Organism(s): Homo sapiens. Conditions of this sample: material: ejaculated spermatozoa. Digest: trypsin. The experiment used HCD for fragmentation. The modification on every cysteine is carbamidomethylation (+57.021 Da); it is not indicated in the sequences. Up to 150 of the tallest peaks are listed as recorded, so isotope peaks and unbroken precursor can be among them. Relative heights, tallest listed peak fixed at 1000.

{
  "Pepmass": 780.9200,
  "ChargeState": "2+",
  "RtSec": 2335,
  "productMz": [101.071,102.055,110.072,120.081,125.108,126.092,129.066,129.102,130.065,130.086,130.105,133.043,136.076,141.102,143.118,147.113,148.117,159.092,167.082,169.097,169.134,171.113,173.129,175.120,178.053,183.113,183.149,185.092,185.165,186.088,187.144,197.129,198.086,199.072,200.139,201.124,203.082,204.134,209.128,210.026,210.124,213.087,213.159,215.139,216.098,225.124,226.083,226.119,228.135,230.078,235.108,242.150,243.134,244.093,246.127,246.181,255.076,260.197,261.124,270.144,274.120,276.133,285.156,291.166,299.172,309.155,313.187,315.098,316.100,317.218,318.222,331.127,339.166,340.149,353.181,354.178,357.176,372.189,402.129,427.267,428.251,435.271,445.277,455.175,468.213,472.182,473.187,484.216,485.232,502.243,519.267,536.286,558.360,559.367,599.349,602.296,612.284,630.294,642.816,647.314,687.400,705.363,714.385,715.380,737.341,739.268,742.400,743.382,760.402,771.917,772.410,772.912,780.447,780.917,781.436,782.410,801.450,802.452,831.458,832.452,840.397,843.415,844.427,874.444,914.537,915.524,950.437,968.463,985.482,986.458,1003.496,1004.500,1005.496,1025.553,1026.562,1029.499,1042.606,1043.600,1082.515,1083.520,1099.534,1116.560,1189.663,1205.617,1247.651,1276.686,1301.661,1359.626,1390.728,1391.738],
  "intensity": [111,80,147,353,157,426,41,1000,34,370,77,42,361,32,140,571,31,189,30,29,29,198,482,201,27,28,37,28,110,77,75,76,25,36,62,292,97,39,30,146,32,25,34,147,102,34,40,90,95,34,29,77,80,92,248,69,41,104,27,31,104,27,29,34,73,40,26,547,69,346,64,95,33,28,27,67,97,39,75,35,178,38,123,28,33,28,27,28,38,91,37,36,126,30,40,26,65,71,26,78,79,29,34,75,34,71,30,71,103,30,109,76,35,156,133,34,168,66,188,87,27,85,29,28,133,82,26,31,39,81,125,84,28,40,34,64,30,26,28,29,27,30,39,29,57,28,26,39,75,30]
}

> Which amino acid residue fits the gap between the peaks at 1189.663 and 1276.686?
Taking the difference yields 87.023, in agreement with serine (S), residue mass 87.032.

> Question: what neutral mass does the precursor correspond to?
1559.825 Da, which is the difference m/z − 1.00728 multiplied by 2.

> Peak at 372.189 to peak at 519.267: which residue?
The difference is 147.078, which corresponds to phenylalanine (F), residue mass 147.068.

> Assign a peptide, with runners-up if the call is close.
1. (ac)-KGGSFQLNELQGLK, probability 99%

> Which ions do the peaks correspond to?
| m/z | ion |
|---|---|
| 101.071 | immonium Q |
| 102.055 | immonium E |
| 120.081 | immonium F |
| 129.102 | y1-H2O |
| 130.086 | y1-NH3 |
| 130.105 | y1-H2O M+1 |
| 143.118 | a1 |
| 147.113 | y1 |
| 148.117 | y1 M+1 |
| 171.113 | b1 |
| 200.139 | a2 |
| 210.124 | b2-H2O |
| 228.135 | b2 |
| 260.197 | y2 |
| 285.156 | b3 |
| 299.172 | int LQG |
| 317.218 | y3 |
| 318.222 | y3 M+1 |
| 339.166 | int LNE-H2O |
| 354.178 | b4-H2O |
| 357.176 | int LNE |
| 372.189 | b4 |
| 427.267 | y4-H2O |
| 428.251 | y4-NH3 |
| 445.277 | y4 |
| 502.243 | b9^2 |
| 519.267 | b5 |
| 558.360 | y5 |
| 559.367 | y5 M+1 |
| 630.294 | b6-NH3 |
| 642.816 | b12-NH3^2 |
| 647.314 | b6 |
| 687.400 | y6 |
| 742.400 | b7-H2O |
| 743.382 | b7-NH3 |
| 760.402 | b7 |
| 771.917 | prec-H2O^2 |
| 772.410 | prec-NH3^2 |
| 772.912 | prec-NH3^2 M+1 |
| 801.450 | y7 |
| 802.452 | y7 M+1 |
| 874.444 | b8 |
| 914.537 | y8 |
| 985.482 | b9-H2O |
| 986.458 | b9-NH3 |
| 1003.496 | b9 |
| 1004.500 | b9 M+1 |
| 1005.496 | b9 M+2 |
| 1025.553 | y9-NH3 |
| 1026.562 | y9-NH3 M+1 |
| 1042.606 | y9 |
| 1099.534 | b10-NH3 |
| 1116.560 | b10 |
| 1189.663 | y10 |
| 1276.686 | y11 |
| 1301.661 | b12 |
| 1390.728 | y13 |
| 1391.738 | y13 M+1 |

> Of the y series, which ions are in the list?
y1, y2, y3, y4, y5, y6, y7, y8, y9, y10, y11 and y13.

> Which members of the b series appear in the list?
b1, b2, b3, b4, b5, b6, b7, b8, b9, b10 and b12.